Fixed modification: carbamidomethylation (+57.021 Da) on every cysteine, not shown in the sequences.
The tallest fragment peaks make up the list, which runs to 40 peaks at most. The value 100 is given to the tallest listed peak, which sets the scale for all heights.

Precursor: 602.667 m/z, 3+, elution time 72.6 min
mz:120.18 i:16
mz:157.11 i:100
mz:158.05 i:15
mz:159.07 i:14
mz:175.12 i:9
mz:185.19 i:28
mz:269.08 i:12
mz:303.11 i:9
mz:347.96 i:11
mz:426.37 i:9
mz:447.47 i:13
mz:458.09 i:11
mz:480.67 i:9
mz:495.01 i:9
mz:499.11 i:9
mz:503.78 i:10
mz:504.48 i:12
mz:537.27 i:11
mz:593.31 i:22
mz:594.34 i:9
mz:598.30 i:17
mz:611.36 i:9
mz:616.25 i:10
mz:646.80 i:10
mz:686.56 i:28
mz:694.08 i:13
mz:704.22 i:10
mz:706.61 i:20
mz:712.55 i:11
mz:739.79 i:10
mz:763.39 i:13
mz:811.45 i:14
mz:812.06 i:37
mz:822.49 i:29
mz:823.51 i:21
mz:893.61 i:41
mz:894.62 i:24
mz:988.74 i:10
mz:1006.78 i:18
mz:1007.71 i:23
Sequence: AIGSADADVLAGAHVLGIR - very high
Molecular formula: C78H132N24O25
Matched intensity: 48%
Cleavages seen: 10 of 18
Neutral mass: 1804.979 Da
Fragment annotation:
- y1-H2O or a2, 157.11
- y1, 175.12
- b2, 185.19
- y6++, 347.96
- y9++, 447.47
- y10++, 503.78
- y12++, 611.36
- y13++, 646.80
- y14++, 704.22
- y15++, 739.79
- y17++, 811.45
- y8, 822.49
- y9, 893.61
- y9 isotope, 894.62
- y10, 1006.78

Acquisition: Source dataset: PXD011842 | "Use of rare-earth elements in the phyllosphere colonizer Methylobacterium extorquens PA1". The sample is from Methylorubrum extorquens PA1. Sample details: strain: PA1; material: bacterial cells. Peptides were produced with trypsin as the protease. Fragmentation was carried out by HCD, with Orbitrap Fusion as the instrument. Low-resolution MS/MS; allow 0.5 m/z on fragment masses.